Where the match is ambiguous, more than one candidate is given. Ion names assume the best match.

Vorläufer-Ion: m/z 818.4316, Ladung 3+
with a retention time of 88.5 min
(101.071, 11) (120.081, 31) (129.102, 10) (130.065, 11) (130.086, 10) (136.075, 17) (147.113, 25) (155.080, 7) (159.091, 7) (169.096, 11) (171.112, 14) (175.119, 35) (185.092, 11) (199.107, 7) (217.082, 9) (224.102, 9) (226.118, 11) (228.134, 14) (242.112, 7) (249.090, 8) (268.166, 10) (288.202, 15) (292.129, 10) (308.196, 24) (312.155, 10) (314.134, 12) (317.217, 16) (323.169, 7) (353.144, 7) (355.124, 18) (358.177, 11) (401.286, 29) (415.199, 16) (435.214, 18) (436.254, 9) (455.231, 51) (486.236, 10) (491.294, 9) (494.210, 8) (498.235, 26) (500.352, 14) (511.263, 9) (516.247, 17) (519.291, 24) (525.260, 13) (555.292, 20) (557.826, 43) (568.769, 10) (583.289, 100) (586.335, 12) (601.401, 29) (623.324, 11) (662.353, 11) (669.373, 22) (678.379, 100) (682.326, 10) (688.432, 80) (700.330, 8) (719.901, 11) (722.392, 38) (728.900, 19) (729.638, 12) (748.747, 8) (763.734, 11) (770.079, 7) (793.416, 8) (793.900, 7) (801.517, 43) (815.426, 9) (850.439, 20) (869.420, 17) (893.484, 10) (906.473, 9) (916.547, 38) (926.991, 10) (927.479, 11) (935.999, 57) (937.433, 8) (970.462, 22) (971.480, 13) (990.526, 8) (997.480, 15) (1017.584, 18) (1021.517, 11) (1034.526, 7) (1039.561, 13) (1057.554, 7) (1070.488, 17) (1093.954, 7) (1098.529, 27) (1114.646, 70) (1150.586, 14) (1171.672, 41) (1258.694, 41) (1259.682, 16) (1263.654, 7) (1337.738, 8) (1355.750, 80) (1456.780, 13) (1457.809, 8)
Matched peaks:
  175.12 y1
  288.20 y2
  401.29 y3
  500.35 y4
  601.40 y5
  688.43 y6
  801.52 y7
  916.55 y8
  1017.58 y9
  1114.65 y10
  557.83 y10++
  1171.67 y11
  586.34 y11++
  1258.69 y12
  1355.75 y13
  678.38 y13++
  728.90 y14++
  936.00 y18++
  226.12 b3
  323.17 b4
  436.25 b5
  583.29 b6
  850.44 b9
  997.48 b10
  1098.53 b11
  1337.74 y13-H2O
  669.37 y13-H2O++
  719.90 y14-H2O++
  793.42 y15-H2O++
  793.90 y15-NH3++
  926.99 y18-H2O++
  927.48 y18-NH3++
  1057.55 y20-NH3++
  519.29 b6-CH4SO
  1034.53 b11-CH4SO
  101.07 a2
  555.29 a6
  155.08 internal GP
  169.10 internal AP
  171.11 internal AV
  185.09 internal PS
  199.11 internal TP
  217.08 internal TD
  224.10 internal PSG-H2O
  242.11 internal PSG
  249.09 internal M[Oxidation]T
  268.17 internal PAV
  308.20 internal PPL
  314.13 internal PTD
  358.18 internal PLM[Oxidation]
  415.20 internal M[Oxidation]PAV
  455.23 internal PPLM[Oxidation]
  516.25 internal PAVM[Oxidation]T
  623.32 internal PPLM[Oxidation]PA
Proposed sequence: GAPPLM[Oxidation]PAVM[Oxidation]TPSGPTDLSTVLLR
Confidence in the match: 0.99
Next best: n/a
Modified residues: oxidation on M6 and oxidation on M10
Elemental formula: C107H181N27O34S2
Calculated monoisotopic mass: 2452.2706 Da
Error: +1.0 ppm
Stretches of unproven order: G1-P3, P7-V9

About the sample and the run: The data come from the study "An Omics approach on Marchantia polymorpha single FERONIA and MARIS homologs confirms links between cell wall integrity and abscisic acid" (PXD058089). Sample organism: Marchantia polymorpha. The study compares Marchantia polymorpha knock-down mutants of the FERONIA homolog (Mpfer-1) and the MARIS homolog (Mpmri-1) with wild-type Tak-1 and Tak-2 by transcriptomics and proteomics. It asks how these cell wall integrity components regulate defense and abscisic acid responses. Sample details: run type: fraction series; material: thallus with rhizoids; pooled conditions: Tak-1, Tak-2, Mpfer-1, Mpmri-1; extract: strong cation exchange fractionation; fraction: SCX fraction 5. Protease: trypsin. Fragmentation was carried out by HCD, with Q Exactive Plus as the instrument.